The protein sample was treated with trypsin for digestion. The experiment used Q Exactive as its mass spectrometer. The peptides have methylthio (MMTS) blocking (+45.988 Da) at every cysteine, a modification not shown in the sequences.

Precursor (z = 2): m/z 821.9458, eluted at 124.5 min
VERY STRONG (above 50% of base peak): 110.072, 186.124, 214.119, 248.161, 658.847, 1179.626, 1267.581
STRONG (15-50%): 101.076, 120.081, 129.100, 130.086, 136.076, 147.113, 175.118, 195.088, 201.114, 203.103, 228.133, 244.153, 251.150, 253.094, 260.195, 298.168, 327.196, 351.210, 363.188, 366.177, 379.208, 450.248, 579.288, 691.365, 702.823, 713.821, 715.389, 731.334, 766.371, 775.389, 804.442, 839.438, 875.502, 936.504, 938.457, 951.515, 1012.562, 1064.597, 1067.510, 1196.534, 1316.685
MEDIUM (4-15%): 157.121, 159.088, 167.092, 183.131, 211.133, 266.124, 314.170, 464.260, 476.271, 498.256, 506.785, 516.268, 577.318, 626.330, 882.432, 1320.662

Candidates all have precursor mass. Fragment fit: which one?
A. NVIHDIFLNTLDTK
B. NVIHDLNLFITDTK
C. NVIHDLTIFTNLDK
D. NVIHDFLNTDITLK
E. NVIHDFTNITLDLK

A fits best. The counts of b and y ions that match are 17 for A, 14 for B, 12 for C, 13 for D and 11 for E.

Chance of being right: 0.99
Fragment matches: imm H at 110.07; imm F at 120.08; y1-NH3 at 130.09; y1 at 147.11; a2 at 186.12; b2 at 214.12; int LN at 228.13; y2 at 248.16; int IH at 251.15; int HD at 253.09; y3 at 363.19; int IHD at 366.18; b4 at 464.26; y4 at 476.27; y5 at 577.32; b5 at 579.29; y11++ at 658.85; y6 at 691.37; y12++ at 715.39; y7 at 804.44; b7 at 839.44; y8 at 951.52; y9 at 1064.60; y10 at 1179.63; y11 at 1316.69